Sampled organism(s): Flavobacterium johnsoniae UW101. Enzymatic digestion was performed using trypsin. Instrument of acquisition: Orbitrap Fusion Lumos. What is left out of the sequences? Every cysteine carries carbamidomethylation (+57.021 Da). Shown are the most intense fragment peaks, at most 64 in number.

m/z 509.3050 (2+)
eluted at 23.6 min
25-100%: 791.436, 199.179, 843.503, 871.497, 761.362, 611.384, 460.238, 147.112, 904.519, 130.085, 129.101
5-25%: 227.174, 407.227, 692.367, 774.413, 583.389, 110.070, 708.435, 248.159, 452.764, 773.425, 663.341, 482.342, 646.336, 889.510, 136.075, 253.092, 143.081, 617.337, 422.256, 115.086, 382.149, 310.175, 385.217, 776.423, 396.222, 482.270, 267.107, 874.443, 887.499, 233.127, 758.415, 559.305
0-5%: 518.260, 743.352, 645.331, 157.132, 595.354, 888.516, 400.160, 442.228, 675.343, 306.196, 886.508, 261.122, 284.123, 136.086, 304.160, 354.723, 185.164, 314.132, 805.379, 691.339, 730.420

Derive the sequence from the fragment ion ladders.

For precursor m/z 509.3050 and charge 2+: neutral mass 1016.595 Da.

y ladder from the C-terminus, baseline water + proton = 19.018:
y1 147.112: +128.094 = K
y2 310.175: +163.063 = Y
y3 407.227: +97.052 = P
y5 692.367: +285.140 = possibly E + R, or V + W
y6 791.436: +99.069 = V
y7 904.519: +113.083 = L/I
What is left from the last y ion to MH+: 113.08 = L/I

In the b series, reading runs from the N-terminus and begins at a proton (1.007):
b2 227.174: +226.167 = a mass that would fit L/I + L/I
b4 482.342: +255.168 = possibly R + V
b5 611.384: +129.042 = E
b6 708.435: +97.051 = P
b7 871.497: +163.062 = Y
Step from the final b ion to the whole peptide (MH+ - H2O): 128.10 = K

From b 482.342, y 692.367 and the neutral mass: 156.10 = R

Result: LIVREPYK, 1016.602 Da (calculated). Note that the steps do not separate L from I.

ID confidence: 0.99
Ions assigned: 147.112 [y1], 310.175 [y2], 407.227 [y3], 692.367 [y5], 791.436 [y6], 396.222 [y6(2+)], 904.519 [y7], 452.764 [y7(2+)], 227.174 [b2], 482.342 [b4], 611.384 [b5], 306.196 [b5(2+)], 708.435 [b6], 354.723 [b6(2+)], 871.497 [b7], 129.101 [y1-18], 130.085 [y1-17], 518.260 [y4-18], 675.343 [y5-17], 773.425 [y6-18], 774.413 [y6-17], 886.508 [y7-18], 887.499 [y7-17], 199.179 [a2], 583.389 [a5], 843.503 [a7], 233.127 [int PY-28], 261.122 [int PY], 385.217 [int VRE], 482.270 [int VREP], 136.075 [imm Y]